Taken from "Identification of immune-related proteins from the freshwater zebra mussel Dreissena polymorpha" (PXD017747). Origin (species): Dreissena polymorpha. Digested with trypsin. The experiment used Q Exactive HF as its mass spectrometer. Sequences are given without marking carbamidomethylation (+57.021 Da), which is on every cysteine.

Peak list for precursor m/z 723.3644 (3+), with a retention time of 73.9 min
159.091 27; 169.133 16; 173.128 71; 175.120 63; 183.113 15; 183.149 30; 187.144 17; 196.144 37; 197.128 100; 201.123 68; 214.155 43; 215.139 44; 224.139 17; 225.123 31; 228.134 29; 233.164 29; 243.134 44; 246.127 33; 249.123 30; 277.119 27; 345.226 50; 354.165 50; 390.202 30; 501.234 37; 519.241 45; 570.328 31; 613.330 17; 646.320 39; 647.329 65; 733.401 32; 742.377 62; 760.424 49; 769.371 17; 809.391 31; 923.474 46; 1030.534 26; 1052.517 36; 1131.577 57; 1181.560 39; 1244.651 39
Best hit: QLEFLEVQEEYIKDEQK [90%]
Modified residues: none; Chemical formula: C97H150N22O34; Calculated monoisotopic mass: 2167.0685 Da; Backbone bonds with an ion: 7 of 16; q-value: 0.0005; Protein match: 26S proteasome regulatory subunit 6B (DPMN_095798, A0A9D4R342); Residues: 49-65; Stretches of unproven order: Q1-L5, E6-Q8, D14-K17
Marked peaks:
- y4, 519.241
- y5, 647.329
- y6, 760.424
- y7, 923.474
- y8, 1052.517
- y9, 1181.560
- y12^2, 769.371
- y10-H2O^2, 646.320
- b2-H2O, 224.139
- b2-NH3, 225.123
- b3-NH3, 354.165
- b4-NH3, 501.234
- b5-H2O, 613.330
- b6-H2O, 742.377
- a2, 214.155
- LEF internal, 390.202